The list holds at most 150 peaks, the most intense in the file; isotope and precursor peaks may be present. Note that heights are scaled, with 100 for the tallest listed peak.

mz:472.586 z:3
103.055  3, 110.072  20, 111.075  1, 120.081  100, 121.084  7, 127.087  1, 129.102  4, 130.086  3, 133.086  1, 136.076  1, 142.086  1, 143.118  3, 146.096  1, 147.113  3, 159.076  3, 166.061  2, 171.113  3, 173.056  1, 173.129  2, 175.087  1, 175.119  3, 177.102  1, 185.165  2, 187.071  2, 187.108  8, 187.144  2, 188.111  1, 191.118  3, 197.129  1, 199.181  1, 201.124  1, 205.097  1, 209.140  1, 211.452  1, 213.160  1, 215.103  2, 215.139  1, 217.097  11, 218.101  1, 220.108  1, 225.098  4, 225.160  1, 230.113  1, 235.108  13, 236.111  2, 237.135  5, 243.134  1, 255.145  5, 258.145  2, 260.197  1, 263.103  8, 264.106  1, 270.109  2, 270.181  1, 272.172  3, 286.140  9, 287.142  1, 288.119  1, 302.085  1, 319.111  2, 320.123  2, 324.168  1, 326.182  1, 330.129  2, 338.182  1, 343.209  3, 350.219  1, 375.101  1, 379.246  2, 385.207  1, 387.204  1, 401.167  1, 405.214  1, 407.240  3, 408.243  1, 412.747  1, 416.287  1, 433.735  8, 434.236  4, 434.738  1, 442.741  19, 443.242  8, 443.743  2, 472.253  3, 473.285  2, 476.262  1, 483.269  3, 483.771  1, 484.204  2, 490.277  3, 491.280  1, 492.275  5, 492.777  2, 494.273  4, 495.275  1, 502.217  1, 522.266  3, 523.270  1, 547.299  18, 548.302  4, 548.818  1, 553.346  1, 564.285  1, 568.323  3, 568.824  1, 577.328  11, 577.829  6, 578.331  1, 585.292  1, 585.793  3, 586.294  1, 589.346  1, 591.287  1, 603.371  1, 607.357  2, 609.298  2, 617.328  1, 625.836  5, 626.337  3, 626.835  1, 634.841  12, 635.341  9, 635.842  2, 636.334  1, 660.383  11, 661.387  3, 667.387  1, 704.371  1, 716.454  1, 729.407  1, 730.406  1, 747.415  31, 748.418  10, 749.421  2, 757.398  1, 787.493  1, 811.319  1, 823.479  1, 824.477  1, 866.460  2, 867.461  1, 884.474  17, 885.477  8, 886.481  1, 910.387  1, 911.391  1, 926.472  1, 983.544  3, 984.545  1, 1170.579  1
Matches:
  FDGLVHSIGFAPR - firm, 99%
PTMs: none
Elemental formula: C66H98N18O17
Calculated mass: 1414.7357 Da
Matched intensity: 79%
Cleavages seen: 12 of 12
From protein: Enoyl-[acyl-carrier-protein] reductase [NADH] (fabI1, Q0K919)
Location: 85-97
Order not shown by the fragments: none
Fragment ions: 175.119 is y1, 272.172 is y2, 343.209 is y3, 490.277 is y4, 547.299 is y5, 660.383 is y6, 747.415 is y7, 884.474 is y8, 442.741 is y8(2+), 983.544 is y9, 492.275 is y9(2+), 548.818 is y10(2+), 577.328 is y11(2+), 634.841 is y12(2+), 263.103 is b2, 320.123 is b3, 926.472 is b9, 255.145 is y2-NH3, 326.182 is y3-NH3, 729.407 is y7-H2O, 866.460 is y8-H2O, 433.735 is y8-H2O(2+), 483.269 is y9-H2O(2+), 568.323 is y11-H2O(2+), 625.836 is y12-H2O(2+), 235.108 is a2, 143.118 is int(GL-CO), 171.113 is int(GL), 173.056 is int(DG), 173.129 is int(SI-CO), 177.102 is int(GF-CO), 185.165 is int(LV-CO), 201.124 is int(SI), 205.097 is int(GF), 209.140 is int(VH-CO), 213.160 is int(LV), 225.098 is int(HS), 237.135 is int(VH), 258.145 is int(SIG), 270.181 is int(GLV), 286.140 is int(DGL), 324.168 is int(VHS), 338.182 is int(HSI), 350.219 is int(LVH), 385.207 is int(DGLV), 405.214 is int(SIGF), 407.240 is int(GLVH), 110.072 is H immonium, 120.081 is F immonium, 111.075 is H immonium M+1, 121.084 is F immonium M+1, 236.111 is a2 M+1, 264.106 is b2 M+1, 287.142 is int(DGL) M+1, 408.243 is int(GLVH) M+1, 434.236 is y8-H2O(2+) M+1, 434.738 is y8-H2O(2+) M+2, 443.242 is y8(2+) M+1, 443.743 is y8(2+) M+2, 483.771 is y9-H2O(2+) M+1, 491.280 is y4 M+1, 492.777 is y9(2+) M+1, 548.302 is y5 M+1, 568.824 is y11-H2O(2+) M+1, 577.829 is y11(2+) M+1, 578.331 is y11(2+) M+2, 626.337 is y12-H2O(2+) M+1, 626.835 is y12-H2O(2+) M+2, 635.341 is y12(2+) M+1, 635.842 is y12(2+) M+2, 661.387 is y6 M+1, 748.418 is y7 M+1, 749.421 is y7 M+2, 867.461 is y8-H2O M+1, 885.477 is y8 M+1, 886.481 is y8 M+2, 984.545 is y9 M+1

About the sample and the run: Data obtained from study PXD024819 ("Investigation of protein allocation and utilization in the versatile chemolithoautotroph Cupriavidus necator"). The sample was prepared from Cupriavidus necator H16. The sample: strain: H16 (DSM 428); genome: GCA_000009285.2; material: whole cells; setting: chemostat steady state; medium: minimal medium, ammonium limitation (fructose carbon source); dilution rate: 0.25 per hour. Protease used: trypsin. Spectra from Q Exactive HF, fragmentation method HCD.